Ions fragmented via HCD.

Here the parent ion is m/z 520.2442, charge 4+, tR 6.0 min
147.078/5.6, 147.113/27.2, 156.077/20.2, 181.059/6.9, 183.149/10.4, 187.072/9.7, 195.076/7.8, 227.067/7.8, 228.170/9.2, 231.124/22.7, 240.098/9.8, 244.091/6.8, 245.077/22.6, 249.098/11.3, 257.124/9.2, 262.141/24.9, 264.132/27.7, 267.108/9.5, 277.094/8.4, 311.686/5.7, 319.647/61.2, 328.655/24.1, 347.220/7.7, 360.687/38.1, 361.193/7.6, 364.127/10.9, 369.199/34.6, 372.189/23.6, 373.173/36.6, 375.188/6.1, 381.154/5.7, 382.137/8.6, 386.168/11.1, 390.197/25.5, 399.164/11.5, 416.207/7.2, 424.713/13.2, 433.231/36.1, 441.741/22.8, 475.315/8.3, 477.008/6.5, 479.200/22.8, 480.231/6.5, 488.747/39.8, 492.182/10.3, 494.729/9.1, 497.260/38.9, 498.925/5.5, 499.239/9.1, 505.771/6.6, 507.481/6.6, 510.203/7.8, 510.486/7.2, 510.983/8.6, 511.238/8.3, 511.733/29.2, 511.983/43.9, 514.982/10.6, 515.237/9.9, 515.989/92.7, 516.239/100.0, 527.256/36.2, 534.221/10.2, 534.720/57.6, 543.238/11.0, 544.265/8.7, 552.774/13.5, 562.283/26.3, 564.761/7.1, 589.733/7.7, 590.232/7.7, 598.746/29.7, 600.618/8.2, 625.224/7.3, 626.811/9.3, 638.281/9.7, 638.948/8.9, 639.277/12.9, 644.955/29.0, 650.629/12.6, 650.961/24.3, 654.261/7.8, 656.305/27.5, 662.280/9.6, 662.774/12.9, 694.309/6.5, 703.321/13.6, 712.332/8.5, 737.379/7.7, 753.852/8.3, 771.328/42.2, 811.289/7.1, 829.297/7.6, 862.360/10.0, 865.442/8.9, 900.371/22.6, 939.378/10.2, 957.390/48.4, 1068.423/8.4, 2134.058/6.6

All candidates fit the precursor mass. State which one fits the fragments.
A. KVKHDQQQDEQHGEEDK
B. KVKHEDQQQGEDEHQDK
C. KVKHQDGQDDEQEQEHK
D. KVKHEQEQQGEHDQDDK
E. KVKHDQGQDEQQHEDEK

B, sequence KVKHEDQQQGEDEHQDK. The counts of b and y ions that match are 4 for A, 19 for B, 3 for C, 5 for D and 3 for E.

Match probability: 0.99
Explained peaks: p-NH3++++ 13C (516.239) | p-NH3++++ (515.989) | y5-H2O++ (319.647) | y9-NH3++ (534.720) | y8 (957.390) | y6 (771.328) | b8-NH3++ (488.747) | b8++ (497.260) | b6-NH3++ (360.687) | y3-NH3 (373.173) | y4 (527.256) | b7++ (433.231) | b6++ (369.199) | y10-NH3++ (598.746) | y4++ (264.132) | y5 (656.305) | y1 (147.113) | y3 (390.197) | y2 (262.141) | y16+++ 13C (650.961) | y5++ (328.655) | y3-H2O (372.189) | y8++ (479.200) | int. ED (245.077) | y7 (900.371) | b12-NH3++ (703.321) | b9-NH3++ (552.774) | b7-NH3++ (424.713) | y11-NH3++ (662.774) | y5-NH3 (639.277) | y16+++ (650.629) | int. HE-H2O (249.098) | y6++ (386.168) | int. HED-H2O (364.127) | y9-H2O++ (534.221) | y8-H2O (939.378) | int. GE (187.072) | y5-H2O (638.281) | y11-H2O++ (662.280) | int. HE (267.108) | b2 (228.170) | int. QQ (257.124) | b7 (865.442) | int. HED (382.137) | y9-NH3 (1068.423) | b4-H2O (475.315) | int. ED-H2O (227.067) | int. DQ (244.091) | b5++ (311.686) | int. HQD (381.154)